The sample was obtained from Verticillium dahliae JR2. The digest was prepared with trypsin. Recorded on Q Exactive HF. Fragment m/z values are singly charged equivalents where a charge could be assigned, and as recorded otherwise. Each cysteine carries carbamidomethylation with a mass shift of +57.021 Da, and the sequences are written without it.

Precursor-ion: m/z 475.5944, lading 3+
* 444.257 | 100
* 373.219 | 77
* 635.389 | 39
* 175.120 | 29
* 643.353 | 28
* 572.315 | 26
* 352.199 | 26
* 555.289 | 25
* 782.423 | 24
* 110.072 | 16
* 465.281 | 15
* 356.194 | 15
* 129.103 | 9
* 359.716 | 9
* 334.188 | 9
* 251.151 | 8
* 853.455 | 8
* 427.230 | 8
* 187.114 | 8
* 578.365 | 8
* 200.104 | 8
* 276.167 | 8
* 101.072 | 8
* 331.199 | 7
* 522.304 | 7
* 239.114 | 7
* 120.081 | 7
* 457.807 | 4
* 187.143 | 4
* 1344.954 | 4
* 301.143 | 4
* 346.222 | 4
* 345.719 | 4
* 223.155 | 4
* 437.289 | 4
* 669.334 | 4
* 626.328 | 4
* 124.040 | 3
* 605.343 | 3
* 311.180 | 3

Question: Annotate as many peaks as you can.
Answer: y4 at 444.257, y3 at 373.219, b6 at 635.389, y1 at 175.120, y6 at 643.353, y5 at 572.315, b3 at 352.199, y5-17 at 555.289, b7 at 782.423, imm. H at 110.072, b4 at 465.281, y3-17 at 356.194, b3-18 at 334.188, internal HL at 251.151, b8 at 853.455, b8(2+) at 427.230, y3(2+) at 187.114, b5 at 578.365, internal AQ at 200.104, y2 at 276.167, imm. Q at 101.072, internal TH at 239.114, a2 at 187.143, internal HL-28 at 223.155, a4 at 437.289, y6-17 at 626.328

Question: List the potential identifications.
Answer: LTHLLGM[Oxidation]AQAPTR
Reliability: 0.99
Alternative assignments: nothing close

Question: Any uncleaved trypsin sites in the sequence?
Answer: None were missed.

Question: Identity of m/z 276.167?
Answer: Peak m/z 276.167 -> y2: the last 2 residues (TR), charge 1+.

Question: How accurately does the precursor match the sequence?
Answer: Expected m/z 475.5941; deviation +0.6 ppm.